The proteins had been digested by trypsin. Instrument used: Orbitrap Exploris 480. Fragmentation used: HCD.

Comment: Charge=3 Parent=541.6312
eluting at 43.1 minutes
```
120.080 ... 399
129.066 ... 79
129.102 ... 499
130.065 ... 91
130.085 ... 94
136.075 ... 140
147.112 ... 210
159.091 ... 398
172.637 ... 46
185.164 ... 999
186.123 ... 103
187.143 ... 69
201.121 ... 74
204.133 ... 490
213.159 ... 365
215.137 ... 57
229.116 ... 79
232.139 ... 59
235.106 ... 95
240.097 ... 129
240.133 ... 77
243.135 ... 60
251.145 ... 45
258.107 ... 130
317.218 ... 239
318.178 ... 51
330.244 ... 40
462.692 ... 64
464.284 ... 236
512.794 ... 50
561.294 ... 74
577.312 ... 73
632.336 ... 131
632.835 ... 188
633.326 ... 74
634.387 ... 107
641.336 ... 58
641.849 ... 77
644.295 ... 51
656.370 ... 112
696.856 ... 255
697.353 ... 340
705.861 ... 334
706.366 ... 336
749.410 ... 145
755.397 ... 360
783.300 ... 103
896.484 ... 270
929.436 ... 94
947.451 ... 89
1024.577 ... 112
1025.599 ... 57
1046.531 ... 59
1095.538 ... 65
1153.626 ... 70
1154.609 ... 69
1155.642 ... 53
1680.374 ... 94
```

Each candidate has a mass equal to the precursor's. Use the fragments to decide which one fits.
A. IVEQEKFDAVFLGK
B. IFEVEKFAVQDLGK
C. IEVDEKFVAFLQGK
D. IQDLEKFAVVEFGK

Answer: A
Matched b and y fragment ions: 15 for A, 4 for B, 5 for C and 9 for D.

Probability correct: 99%
What each peak is:
- 147.11: y1
- 204.13: y2
- 317.22: y3
- 464.28: y4
- 634.39: y6
- 749.41: y7
- 896.48: y8
- 1024.58: y9
- 512.79: y9^2
- 1153.63: y10
- 577.31: y10^2
- 641.34: y11^2
- 705.86: y12^2
- 755.40: y13^2
- 213.16: b2
- 129.10: y1-H2O
- 130.09: y1-NH3
- 186.12: y2-H2O
- 632.34: y11-H2O^2
- 632.84: y11-NH3^2
- 696.86: y12-H2O^2
- 697.35: y12-NH3^2
- 185.16: a2
- 201.12: internal-VE-CO
- 229.12: internal-VE
- 240.10: internal-EQ-H2O
- 258.11: internal-EQ
- 318.18: internal-AVF
- 120.08: imm(F)
- 706.37: y12^2 M+1